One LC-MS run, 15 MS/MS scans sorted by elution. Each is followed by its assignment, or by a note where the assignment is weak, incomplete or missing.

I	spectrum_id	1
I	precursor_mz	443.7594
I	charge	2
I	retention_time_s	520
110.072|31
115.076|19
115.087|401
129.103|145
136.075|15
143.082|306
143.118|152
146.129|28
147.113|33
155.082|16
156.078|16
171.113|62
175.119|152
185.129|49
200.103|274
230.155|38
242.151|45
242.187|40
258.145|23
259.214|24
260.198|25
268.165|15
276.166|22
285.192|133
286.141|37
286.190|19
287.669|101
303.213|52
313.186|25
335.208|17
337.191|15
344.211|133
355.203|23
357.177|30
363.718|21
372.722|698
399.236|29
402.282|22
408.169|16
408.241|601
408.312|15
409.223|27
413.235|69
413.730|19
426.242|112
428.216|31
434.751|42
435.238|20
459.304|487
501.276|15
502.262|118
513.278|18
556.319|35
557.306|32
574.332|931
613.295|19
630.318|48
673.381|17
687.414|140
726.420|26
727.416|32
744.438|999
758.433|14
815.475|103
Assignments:
mz,ion
115.087,a2
143.082,b2
143.118,int(GL-CO)
171.113,int(GL)
175.119,y1
200.103,b3
230.155,y4 2+
242.151,int(AGL)
285.192,a4
286.141,int(GLD)
286.190,y2-NH3
287.669,y5 2+
303.213,y2
313.186,b4
335.208,y6-H2O 2+
344.211,y6 2+
357.177,int(AGLD)
363.718,y7-H2O 2+
372.722,y7 2+
399.236,y8-H2O 2+
402.282,y3
408.241,y8 2+
428.216,b5
434.751,precursor-H2O 2+
459.304,y4
556.319,y5-H2O
557.306,y5-NH3
574.332,y5
687.414,y6
726.420,y7-H2O
727.416,y7-NH3
744.438,y7
815.475,y8
Call: AAGLDGVKR, high, 99%
Calculated mass: 885.5032 Da
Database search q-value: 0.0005

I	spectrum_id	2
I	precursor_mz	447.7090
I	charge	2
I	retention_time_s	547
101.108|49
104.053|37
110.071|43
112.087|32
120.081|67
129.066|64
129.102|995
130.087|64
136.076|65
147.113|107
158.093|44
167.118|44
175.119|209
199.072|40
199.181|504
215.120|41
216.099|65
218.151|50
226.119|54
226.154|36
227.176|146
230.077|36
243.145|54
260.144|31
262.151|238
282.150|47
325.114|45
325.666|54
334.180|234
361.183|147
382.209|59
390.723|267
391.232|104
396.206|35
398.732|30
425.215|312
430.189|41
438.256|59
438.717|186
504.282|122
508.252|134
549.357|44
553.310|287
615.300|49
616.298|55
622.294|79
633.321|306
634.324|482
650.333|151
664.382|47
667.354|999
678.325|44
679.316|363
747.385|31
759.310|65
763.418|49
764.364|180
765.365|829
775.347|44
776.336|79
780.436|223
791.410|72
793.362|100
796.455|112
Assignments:
mz,ion
112.087,imm. R-NH3
120.081,imm. F
158.093,y1-NH3
175.119,y1
199.072,b2-NH3
216.099,b2
361.183,y3
508.252,y4
622.294,y5
679.316,y6
775.347,y7-H2O
776.336,y7-NH3
793.362,y7
Call: TNGNFGER, fairly high, 90%
Calculated mass: 893.3991 Da
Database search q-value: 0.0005

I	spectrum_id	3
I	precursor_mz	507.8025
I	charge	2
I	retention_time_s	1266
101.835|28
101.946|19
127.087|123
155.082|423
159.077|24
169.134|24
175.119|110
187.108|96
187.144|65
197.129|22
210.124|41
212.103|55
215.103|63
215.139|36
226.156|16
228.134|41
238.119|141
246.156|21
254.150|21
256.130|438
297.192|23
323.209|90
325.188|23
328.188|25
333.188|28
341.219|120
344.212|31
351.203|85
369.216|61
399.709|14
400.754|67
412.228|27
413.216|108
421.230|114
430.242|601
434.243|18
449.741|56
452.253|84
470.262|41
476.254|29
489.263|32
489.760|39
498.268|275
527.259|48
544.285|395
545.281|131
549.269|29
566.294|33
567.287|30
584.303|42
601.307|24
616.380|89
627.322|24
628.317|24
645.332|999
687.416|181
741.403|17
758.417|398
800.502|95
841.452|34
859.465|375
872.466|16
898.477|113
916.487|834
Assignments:
mz,ion
175.119,y1
187.108,a2
215.103,b2
328.188,b3
344.212,y6 2+
400.754,y7 2+
412.228,b8-NH3 2+
452.253,b5-H2O
470.262,b5
616.380,y5
687.416,y6
800.502,y7
Call: DVIAAEKLR, low, 55%

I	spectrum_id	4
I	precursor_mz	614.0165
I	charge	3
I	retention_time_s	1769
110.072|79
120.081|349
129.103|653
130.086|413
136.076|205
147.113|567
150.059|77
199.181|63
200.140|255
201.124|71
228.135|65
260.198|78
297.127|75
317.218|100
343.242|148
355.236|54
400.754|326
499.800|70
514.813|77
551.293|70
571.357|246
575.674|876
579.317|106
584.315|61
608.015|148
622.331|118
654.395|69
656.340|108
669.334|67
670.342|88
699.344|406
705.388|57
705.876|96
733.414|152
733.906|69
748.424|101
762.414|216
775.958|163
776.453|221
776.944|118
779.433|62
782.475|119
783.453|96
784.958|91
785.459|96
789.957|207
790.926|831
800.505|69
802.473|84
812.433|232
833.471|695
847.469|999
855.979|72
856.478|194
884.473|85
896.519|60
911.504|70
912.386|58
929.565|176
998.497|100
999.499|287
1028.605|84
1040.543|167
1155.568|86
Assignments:
mz,ion
129.103,y1-H2O
130.086,y1-NH3
147.113,y1
260.198,y2
317.218,y3
343.242,y6 2+
400.754,y7 2+
514.813,y9 2+
571.357,y10 2+
575.674,y16 3+
584.315,b6
608.015,precursor-H2O 3+
656.340,b12 2+
699.344,b7
705.876,b13 2+
762.414,b14 2+
775.958,y14-H2O 2+
776.453,y14-NH3 2+
784.958,y14 2+
785.459,y14 2+ isotope
790.926,b15 2+
800.505,y7
812.433,b8
847.469,b16 2+
911.504,b9
1028.605,y9
1040.543,b10
1155.568,b11
Call: N(deam)GVGRVDIVEDRVLGLK, fairly high, 90%
Calculated mass: 1839.0214 Da

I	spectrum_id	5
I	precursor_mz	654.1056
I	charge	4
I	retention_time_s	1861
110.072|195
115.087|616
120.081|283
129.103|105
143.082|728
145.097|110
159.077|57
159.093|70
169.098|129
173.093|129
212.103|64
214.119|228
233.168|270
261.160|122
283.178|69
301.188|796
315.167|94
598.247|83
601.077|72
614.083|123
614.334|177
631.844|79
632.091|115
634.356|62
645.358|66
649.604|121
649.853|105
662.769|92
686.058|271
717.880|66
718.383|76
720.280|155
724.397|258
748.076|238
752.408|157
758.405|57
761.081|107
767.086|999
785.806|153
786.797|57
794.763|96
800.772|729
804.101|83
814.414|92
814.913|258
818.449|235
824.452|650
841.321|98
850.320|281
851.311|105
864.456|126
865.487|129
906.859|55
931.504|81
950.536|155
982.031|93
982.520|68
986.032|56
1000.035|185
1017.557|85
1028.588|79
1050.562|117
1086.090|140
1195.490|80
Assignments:
mz,ion
110.072,imm. H
115.087,a2
129.103,y1-H2O
143.082,b2
145.097,int(AT-CO)
159.077,int(TG)
173.093,int(AT)
214.119,b3
283.178,y3-H2O
301.188,y3
315.167,b4
649.604,precursor-H2O 4+
649.853,precursor-NH3 4+
686.058,y20 3+
724.397,y21 3+
748.076,y22 3+
752.408,y8
767.086,y23 3+
800.772,y24 3+
804.101,b25 3+
824.452,y25 3+
865.487,y9
931.504,b19 2+
950.536,y18 2+
1028.588,y20 2+
1086.090,y21 2+
Call: AAATGADGVGLLRAE(me)HMILGTGVHPGK, very low, 20%; or AAATGADGVGLLR(me)AEHMILGTGVHPGK, very low, 15%

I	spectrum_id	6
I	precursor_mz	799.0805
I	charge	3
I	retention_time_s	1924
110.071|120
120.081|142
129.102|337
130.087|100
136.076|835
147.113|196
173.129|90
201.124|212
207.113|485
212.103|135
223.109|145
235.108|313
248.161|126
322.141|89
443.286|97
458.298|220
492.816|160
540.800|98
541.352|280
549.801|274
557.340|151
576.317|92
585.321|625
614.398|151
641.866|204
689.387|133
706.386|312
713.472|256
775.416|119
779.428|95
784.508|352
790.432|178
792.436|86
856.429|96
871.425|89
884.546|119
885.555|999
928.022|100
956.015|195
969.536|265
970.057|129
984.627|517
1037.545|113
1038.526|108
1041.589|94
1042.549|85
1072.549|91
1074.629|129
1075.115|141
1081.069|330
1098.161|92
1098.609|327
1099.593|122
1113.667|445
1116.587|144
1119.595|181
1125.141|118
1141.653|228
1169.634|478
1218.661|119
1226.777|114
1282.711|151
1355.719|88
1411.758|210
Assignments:
mz,ion
110.071,imm. H
129.102,y1-H2O
130.087,y1-NH3
136.076,imm. Y
147.113,y1
201.124,y2-NH3
207.113,a2
235.108,b2
322.141,b3
689.387,y7
790.432,y8
956.015,y18 2+
1037.545,y19 2+
1072.549,y20-NH3 2+
1081.069,y20 2+
1116.587,y21 2+
1119.595,y11
1218.661,y12
1355.719,y13
Call: YASYNNTILHVTDLTGAETIAK, fairly high, 90%
Calculated mass: 2394.2067 Da
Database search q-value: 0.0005

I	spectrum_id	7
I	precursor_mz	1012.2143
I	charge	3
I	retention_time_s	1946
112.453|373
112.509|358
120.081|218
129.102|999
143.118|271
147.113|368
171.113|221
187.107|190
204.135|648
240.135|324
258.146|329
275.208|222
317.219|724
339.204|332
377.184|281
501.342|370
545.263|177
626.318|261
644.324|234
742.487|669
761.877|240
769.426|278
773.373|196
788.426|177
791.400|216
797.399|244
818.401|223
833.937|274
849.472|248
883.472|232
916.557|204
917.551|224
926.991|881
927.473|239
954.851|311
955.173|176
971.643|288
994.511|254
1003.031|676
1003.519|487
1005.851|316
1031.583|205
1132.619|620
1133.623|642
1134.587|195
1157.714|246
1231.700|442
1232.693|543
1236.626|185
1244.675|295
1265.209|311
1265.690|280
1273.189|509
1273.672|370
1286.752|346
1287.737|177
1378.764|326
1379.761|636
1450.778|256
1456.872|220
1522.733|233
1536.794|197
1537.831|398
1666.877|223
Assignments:
mz,ion
120.081,imm. F
129.102,y1-H2O
147.113,y1
240.135,int(VGT-H2O)
258.146,int(VGT)
275.208,y2
377.184,b4
742.487,y7
818.401,b17 2+
954.851,y27 3+
971.643,y9
1157.714,y10
1236.626,b24-NH3 2+
1244.675,y23 2+
1273.189,y24 2+
1273.672,b25 2+
1286.752,y11
1456.872,y13
Call: ATFGIGP(ox)GDKATFDALGIEWTKPVGTIKK, very low, 35%

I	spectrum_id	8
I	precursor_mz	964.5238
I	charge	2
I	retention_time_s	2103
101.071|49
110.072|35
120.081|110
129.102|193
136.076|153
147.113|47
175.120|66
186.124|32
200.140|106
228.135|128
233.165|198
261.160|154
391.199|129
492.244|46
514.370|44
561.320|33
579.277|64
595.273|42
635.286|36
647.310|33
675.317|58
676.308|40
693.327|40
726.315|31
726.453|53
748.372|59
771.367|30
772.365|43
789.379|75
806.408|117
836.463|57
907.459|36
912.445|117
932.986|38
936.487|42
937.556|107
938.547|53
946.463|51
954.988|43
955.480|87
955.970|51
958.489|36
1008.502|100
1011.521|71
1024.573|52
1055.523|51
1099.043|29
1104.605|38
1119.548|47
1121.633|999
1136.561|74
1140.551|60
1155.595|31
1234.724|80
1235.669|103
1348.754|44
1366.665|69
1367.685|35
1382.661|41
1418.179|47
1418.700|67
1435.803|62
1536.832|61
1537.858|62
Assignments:
mz,ion
136.076,imm. Y
175.120,y1
200.140,a2
228.135,b2
391.199,b3
492.244,b4
514.370,y4
561.320,y10 2+
579.277,b5
675.317,b6-H2O
693.327,b6
726.453,y6
789.379,b7-NH3
806.408,b7
937.556,y8
1024.573,y9
1104.605,y10-NH3
1121.633,y10
1234.724,y11
1348.754,y12
1435.803,y13
1536.832,y14
Call: NLYTSNLPSPNPDLIIR via the M+1 peak, high, 99%
Calculated mass: 1926.0211 Da
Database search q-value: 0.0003

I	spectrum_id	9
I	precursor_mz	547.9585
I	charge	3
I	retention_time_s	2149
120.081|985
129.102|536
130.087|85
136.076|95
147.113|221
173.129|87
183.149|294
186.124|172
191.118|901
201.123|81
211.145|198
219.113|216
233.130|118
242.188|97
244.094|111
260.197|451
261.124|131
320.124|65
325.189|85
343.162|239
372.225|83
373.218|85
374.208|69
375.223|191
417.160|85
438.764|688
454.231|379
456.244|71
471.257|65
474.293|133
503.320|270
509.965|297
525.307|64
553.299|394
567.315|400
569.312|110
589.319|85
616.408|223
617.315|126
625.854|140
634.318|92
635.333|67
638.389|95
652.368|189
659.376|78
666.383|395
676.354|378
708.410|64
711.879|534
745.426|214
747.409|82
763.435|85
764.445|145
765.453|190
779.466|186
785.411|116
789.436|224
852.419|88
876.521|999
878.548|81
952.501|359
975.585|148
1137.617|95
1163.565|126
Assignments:
mz,ion
120.081,imm. F
129.102,y1-H2O
130.087,y1-NH3
136.076,imm. Y
147.113,y1
191.118,a2
219.113,b2
242.188,y2-H2O
260.197,y2
320.124,int(FGD)
343.162,int(GDLG)
375.223,y3
417.160,int(SDVD)
474.293,y4
569.312,y10 2+
589.319,y5
625.854,y11 2+
676.354,y6
711.879,y13 2+
785.411,y14 2+
789.436,y7
852.419,b8
952.501,y8
1137.617,y10
Call: AFGDLGKYISDVDLK via the M+1 peak, high, 99%
Calculated mass: 1639.8457 Da
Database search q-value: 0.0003

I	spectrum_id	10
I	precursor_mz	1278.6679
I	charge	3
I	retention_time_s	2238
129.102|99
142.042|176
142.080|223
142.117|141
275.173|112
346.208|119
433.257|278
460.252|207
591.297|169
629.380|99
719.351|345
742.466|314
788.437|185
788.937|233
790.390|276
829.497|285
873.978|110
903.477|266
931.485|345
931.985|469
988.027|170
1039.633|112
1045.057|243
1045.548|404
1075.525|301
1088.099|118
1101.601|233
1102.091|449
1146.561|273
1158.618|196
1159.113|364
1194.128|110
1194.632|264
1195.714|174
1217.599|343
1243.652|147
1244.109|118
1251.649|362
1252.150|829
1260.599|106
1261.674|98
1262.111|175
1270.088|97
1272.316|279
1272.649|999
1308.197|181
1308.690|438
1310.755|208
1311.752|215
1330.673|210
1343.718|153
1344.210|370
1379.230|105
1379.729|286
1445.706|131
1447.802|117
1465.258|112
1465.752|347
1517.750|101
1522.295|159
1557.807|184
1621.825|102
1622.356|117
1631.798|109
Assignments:
mz,ion
129.102,y1-H2O
275.173,y2
346.208,y3
433.257,b3
460.252,y4
591.297,y5
629.380,b5
719.351,y7
742.466,b6
788.437,b14 2+
788.937,b14 2+ isotope
790.390,y8
829.497,b7
873.978,b16 2+
903.477,y9
931.485,b17 2+
931.985,b17 2+ isotope
988.027,b18 2+
1039.633,b9
1045.057,b19 2+
1075.525,y11
1101.601,b20 2+
1146.561,y12
1158.618,b21 2+
1159.113,b21 2+ isotope
1194.128,b22 2+
1194.632,b22 2+ isotope
1195.714,b11
1217.599,y13
1251.649,b23 2+
1252.150,b23 2+ isotope
1272.316,precursor-NH3 3+
1272.649,precursor-NH3 3+ isotope
1308.197,b24 2+
1308.690,b24 2+ isotope
1310.755,b12
1311.752,b12 isotope
1330.673,y14
1343.718,b25 2+
1344.210,b25 2+ isotope
1379.230,b26 2+
1379.729,b26 2+ isotope
1445.706,y15
1447.802,b13
1465.258,b28 2+
1465.752,b28 2+ isotope
Call: RYIPVISPIGVDHQGNDLNLNADIAAGDIAGAMNAQK via the M+2 peak, low, 50%; or RYIPVISPIGVDHQGNDLN(deam)LNADIAAGDIAGAMNAQK via the M+1 peak, very low, 25%; or RYIPVISPIGVDHQGNDLNLN(deam)ADIAAGDIAGAMNAQK via the M+1 peak, very low, 20%

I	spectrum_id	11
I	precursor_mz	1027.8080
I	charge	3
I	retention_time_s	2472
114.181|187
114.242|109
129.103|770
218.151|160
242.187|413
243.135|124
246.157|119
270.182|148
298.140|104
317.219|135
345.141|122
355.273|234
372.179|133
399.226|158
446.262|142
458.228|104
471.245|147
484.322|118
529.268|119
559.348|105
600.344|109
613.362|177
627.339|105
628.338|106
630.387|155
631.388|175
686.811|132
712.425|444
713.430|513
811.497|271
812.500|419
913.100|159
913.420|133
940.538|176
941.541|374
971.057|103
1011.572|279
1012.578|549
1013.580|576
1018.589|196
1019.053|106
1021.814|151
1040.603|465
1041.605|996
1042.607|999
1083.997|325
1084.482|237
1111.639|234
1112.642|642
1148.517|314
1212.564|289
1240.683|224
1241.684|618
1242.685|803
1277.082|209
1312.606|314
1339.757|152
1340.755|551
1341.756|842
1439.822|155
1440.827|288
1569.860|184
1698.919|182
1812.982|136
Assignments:
mz,ion
246.157,y2
345.141,b4
458.228,b5
529.268,b6
686.811,y11 2+
1021.814,precursor-H2O 3+
1083.997,y18 2+
1148.517,y19 2+
1212.564,y20 2+
1277.082,y21 2+
1312.606,y22 2+
Call: SAADLAEKEGLENIH(ox)DFFEESSRDEAR, very low, 35%

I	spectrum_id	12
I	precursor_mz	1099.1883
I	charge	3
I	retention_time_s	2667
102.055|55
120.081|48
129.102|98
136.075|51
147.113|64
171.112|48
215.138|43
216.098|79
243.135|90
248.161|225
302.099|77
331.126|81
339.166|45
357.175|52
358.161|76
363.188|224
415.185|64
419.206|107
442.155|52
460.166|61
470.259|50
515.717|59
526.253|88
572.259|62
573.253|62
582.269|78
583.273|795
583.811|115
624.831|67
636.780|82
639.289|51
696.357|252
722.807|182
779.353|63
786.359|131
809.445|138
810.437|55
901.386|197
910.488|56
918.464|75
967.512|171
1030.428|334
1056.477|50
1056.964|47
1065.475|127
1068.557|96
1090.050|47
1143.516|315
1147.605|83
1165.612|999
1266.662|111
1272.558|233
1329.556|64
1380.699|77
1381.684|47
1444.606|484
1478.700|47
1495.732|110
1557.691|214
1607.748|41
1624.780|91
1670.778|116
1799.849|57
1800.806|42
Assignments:
mz,ion
102.055,imm. E
120.081,imm. F
129.102,y1-H2O
136.075,imm. Y
147.113,y1
171.112,int(IG)
215.138,int(TL)
216.098,int(NT)
243.135,int(EL)
248.161,y2
302.099,int(EGD)
331.126,int(DNT)
358.161,int(DEL)
363.188,y3
415.185,int(LEGD)
419.206,b3
460.166,int(EDNT)
470.259,int(PTGTL)
515.717,b8 2+
526.253,y4
572.259,b9 2+
582.269,b4
583.273,y5
624.831,y12-H2O 2+
636.780,b10 2+
639.289,b5
696.357,y6
722.807,b12 2+
779.353,b13 2+
786.359,b6
809.445,y7
901.386,b7
910.488,y8
967.512,y9
1030.428,b8
1056.477,b18-H2O 2+
1056.964,b18-NH3 2+
1065.475,b18 2+
1068.557,y10
1143.516,b9
1147.605,y11-H2O
1165.612,y11
1266.662,y12
1272.558,b10
1380.699,y13
1444.606,b12
1478.700,y14-NH3
1495.732,y14
1557.691,b13
1607.748,y15-NH3
1624.780,y15
1670.778,b14
Call: RFDYGFDELEGDILEDNTPTGTLIGYDTK via the M+1 peak, high, 99%
Calculated mass: 3293.5252 Da
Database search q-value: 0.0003

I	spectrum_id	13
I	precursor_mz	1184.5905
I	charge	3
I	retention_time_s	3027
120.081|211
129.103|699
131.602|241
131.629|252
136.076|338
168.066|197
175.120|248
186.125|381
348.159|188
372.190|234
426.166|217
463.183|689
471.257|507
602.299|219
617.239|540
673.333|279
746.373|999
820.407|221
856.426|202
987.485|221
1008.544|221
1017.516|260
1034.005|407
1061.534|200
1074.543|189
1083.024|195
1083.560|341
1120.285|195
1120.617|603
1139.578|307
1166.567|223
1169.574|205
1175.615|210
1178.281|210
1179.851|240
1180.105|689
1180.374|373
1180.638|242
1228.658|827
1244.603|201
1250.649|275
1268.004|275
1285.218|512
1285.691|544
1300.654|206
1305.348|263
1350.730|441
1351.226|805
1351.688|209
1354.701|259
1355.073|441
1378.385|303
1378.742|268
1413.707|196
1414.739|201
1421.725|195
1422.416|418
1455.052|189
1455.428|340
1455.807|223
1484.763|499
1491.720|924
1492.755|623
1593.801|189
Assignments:
mz,ion
120.081,imm. F
129.103,y1-H2O
136.076,imm. Y
426.166,b3
746.373,y13 2+
1008.544,b8
1034.005,y18 2+
1250.649,b10
1413.707,b11
1484.763,b12
1491.720,y13
Call: YFDILDKILEYAPYSDIPENDEEFGKVVTK via the M+1 peak, low, 60%

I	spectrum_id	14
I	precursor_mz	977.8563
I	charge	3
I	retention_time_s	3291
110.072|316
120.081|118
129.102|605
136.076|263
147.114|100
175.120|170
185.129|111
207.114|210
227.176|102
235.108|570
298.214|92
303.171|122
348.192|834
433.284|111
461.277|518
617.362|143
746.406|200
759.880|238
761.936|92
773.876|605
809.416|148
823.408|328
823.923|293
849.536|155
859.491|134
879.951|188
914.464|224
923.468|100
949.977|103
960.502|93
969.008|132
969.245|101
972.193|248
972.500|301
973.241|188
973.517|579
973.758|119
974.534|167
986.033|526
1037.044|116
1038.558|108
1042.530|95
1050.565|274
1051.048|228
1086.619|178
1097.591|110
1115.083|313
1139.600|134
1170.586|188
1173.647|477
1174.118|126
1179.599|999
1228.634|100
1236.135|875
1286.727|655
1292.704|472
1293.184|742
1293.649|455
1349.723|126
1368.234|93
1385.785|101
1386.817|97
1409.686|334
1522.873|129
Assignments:
mz,ion
110.072,imm. H
136.076,imm. Y
175.120,y1
185.129,int(AI)
207.114,a2
227.176,int(IL)
235.108,b2
298.214,int(AIL)
348.192,b3
433.284,a4
461.277,b4
617.362,y5
746.406,y6
761.936,y13 2+
773.876,b13 2+
823.408,b14 2+
859.491,y7
879.951,b15 2+
914.464,b16-H2O 2+
923.468,b16 2+
986.033,y17 2+
1037.044,b18 2+
1050.565,y18 2+
1086.619,y9
1115.083,y19 2+
1170.586,y20-H2O 2+
1173.647,y10
1179.599,y20 2+
1236.135,y21 2+
1286.727,y11
1409.686,b12
1522.873,y13
Call: YAILIEEEPTLDHVLSLNIESILER and a sodium ion in place of a proton (+21.982 Da), position not fixed by the fragments, fairly high, 90%

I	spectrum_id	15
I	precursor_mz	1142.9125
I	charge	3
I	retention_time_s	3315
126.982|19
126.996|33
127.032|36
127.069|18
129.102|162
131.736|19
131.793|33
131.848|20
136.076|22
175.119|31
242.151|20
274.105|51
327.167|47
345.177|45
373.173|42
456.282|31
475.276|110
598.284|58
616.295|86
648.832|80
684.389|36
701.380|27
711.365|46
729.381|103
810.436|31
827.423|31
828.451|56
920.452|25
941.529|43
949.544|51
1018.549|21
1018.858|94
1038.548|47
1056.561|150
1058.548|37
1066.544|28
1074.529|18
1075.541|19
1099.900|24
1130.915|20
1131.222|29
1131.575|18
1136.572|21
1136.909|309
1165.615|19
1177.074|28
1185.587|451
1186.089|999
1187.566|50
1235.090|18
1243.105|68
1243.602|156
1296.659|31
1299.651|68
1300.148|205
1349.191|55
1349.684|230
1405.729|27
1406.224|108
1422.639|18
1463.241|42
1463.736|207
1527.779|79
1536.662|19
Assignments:
mz,ion
136.076,imm. Y
175.119,y1
242.151,int(AIG)
274.105,b3
345.177,a4
373.173,b4
456.282,int(VKDI)
475.276,y7 2+
598.284,b6-H2O
616.295,b6
648.832,y10 2+
711.365,b7-H2O
729.381,b7
810.436,b8-H2O
828.451,b8
941.529,b9
949.544,y7
1038.548,b10-H2O
1056.561,b10
1136.572,precursor-H2O 3+
1136.909,precursor-NH3 3+
1177.074,y21-NH3 2+
1185.587,y21 2+
1186.089,y21 2+ isotope
1243.105,y22 2+
1243.602,y22 2+ isotope
1296.659,y10
1299.651,y23 2+
1300.148,y23 2+ isotope
1405.729,y25 2+
1406.224,y25 2+ isotope
1463.241,y26 2+
1463.736,y26 2+ isotope
Call: ESGVKDIVLDPGTYIGEAIGDTMDNFIMIRR via the M+1 peak, fairly high, 90%
Calculated mass: 3424.7007 Da
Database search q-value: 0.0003

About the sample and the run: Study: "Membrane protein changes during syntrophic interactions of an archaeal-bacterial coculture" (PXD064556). Species listed for the study: Nitratidesulfovibrio vulgaris str. Hildenborough and Methanococcus maripaludis S2. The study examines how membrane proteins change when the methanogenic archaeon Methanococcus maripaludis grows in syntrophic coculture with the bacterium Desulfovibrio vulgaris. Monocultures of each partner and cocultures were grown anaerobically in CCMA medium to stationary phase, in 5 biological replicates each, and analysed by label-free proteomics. Conditions of this sample: treatment: monoculture; material: whole cells; medium: CCMA medium, anaerobic, 37 °C; time: stationary phase. Protein cleavage by trypsin. Instrument = Orbitrap Exploris 480; fragmentation = HCD.